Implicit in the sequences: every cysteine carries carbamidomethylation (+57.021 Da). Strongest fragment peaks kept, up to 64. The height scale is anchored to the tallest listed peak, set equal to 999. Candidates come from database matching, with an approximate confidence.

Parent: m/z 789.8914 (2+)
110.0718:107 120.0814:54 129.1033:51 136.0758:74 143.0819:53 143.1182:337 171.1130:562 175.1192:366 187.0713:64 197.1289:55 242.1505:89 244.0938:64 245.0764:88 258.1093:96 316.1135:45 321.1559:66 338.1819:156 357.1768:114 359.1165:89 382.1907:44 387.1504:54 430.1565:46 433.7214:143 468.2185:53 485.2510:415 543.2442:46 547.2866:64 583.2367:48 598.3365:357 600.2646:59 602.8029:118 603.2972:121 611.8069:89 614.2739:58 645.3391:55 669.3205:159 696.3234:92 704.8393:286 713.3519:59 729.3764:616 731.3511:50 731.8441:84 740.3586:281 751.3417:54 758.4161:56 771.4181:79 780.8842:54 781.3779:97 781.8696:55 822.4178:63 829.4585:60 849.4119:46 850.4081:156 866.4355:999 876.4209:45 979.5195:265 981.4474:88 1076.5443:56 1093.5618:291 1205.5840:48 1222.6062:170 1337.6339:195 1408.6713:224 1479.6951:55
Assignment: VAADENLHMIFYR
Confidence in the match: 0.99
Not ruled out: n/a
Precursor mass error: +1.4 ppm
Share of listed intensity explained: 92%
Backbone bonds with an ion: 12 of 12
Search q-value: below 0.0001
From protein: Acyl-ACP desaturase (FRAAL0670, Q0RSW0)
Neutral mass: 1577.768 Da
Residues whose order the peaks leave open: none
Ions assigned:
m/z 175.1192: y1 +R
m/z 338.1819: y2 +Y
m/z 485.2510: y3 +F
m/z 598.3365: y4 +I
m/z 729.3764: y5 +M
m/z 866.4355: y6 +H
m/z 433.7214: y6++
m/z 979.5195: y7 +L
m/z 1093.5618: y8 +N
m/z 547.2866: y8++
m/z 1222.6062: y9 +E
m/z 611.8069: y9++
m/z 1337.6339: y10 +D
m/z 669.3205: y10++
m/z 1408.6713: y11 +A
m/z 704.8393: y11++
m/z 1479.6951: y12 +A
m/z 740.3586: y12++
m/z 171.1130: b2 +VA
m/z 242.1505: b3 +A
m/z 357.1768: b4 +D
m/z 600.2646: b6 +EN
m/z 713.3519: b7 +L
m/z 850.4081: b8 +H
m/z 981.4474: b9 +M
m/z 321.1559: y2-NH3
m/z 849.4119: y6-NH3
m/z 1076.5443: y8-NH3
m/z 1205.5840: y9-NH3
m/z 602.8029: y9-H2O++
m/z 603.2972: y9-NH3++
m/z 731.3511: y12-H2O++
m/z 731.8441: y12-NH3++
m/z 583.2367: b6-NH3
m/z 696.3234: b7-NH3
m/z 143.1182: a2
m/z 822.4178: a8
m/z 780.8842: prec-H2O++
m/z 781.3779: prec-NH3++
m/z 143.0819: AA internal
m/z 187.0713: AD internal
m/z 244.0938: EN internal
m/z 245.0764: DE internal
m/z 258.1093: AAD internal
m/z 316.1135: ADE internal
m/z 382.1907: LHM internal
m/z 387.1504: AADE internal
m/z 430.1565: ADEN internal
m/z 110.0718: imm. H
m/z 120.0814: imm. F
m/z 136.0758: imm. Y

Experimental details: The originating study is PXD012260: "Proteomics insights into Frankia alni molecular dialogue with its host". The sample was sourced from Frankia alni ACN14a. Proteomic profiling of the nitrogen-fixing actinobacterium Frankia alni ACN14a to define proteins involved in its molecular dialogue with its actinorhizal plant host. The sample: strain: ACN14a. Peptides were produced with trypsin as the protease. What were the spectra measured on? Q Exactive.